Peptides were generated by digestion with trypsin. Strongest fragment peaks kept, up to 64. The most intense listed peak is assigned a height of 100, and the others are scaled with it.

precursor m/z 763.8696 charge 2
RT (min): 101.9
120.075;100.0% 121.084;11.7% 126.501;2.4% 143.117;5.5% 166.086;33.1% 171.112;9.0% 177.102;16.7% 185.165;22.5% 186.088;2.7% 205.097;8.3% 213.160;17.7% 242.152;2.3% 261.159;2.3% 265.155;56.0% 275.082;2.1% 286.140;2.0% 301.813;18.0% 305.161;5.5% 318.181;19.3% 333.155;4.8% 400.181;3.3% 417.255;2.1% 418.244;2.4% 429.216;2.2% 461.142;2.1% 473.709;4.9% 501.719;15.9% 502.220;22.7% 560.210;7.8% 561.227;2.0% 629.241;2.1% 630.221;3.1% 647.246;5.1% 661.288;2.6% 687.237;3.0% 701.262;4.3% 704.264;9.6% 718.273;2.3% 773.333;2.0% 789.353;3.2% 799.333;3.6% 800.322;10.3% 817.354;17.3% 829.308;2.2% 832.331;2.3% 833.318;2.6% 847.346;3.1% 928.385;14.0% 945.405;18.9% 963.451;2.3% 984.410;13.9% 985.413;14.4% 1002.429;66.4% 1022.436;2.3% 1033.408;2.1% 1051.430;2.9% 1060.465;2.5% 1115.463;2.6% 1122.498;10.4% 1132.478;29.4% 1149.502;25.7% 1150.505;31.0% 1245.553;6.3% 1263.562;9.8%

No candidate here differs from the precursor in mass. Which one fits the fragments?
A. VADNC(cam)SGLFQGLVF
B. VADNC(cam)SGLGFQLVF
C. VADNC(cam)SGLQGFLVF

Answer C: VADNC(cam)SGLQGFLVF.

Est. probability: 99%
Matched peaks: 143.117 a2, 166.086 y1, 171.112 b2, 177.102 internal-GF-CO, 185.165 internal-LV-CO, 186.088 internal-QG, 205.097 internal-GF, 213.160 internal-LV, 261.159 internal-FL, 265.155 y2, 275.082 internal-NC(cam), 286.140 b3, 318.181 internal-GFL, 333.155 internal-QGF, 400.181 b4, 461.142 internal-ADNC(cam), 560.210 b5, 629.241 b6-H2O, 630.221 b6-NH3, 647.246 b6, 687.237 b7-NH3, 704.264 b7, 789.353 a8, 799.333 b8-H2O, 800.322 b8-NH3, 817.354 b8, 928.385 b9-NH3, 945.405 b9, 984.410 b10-H2O, 985.413 b10-NH3, 1002.429 b10, 1132.478 b11-NH3, 1149.502 b11, 1150.505 b11 isotope, 1245.553 b12-NH3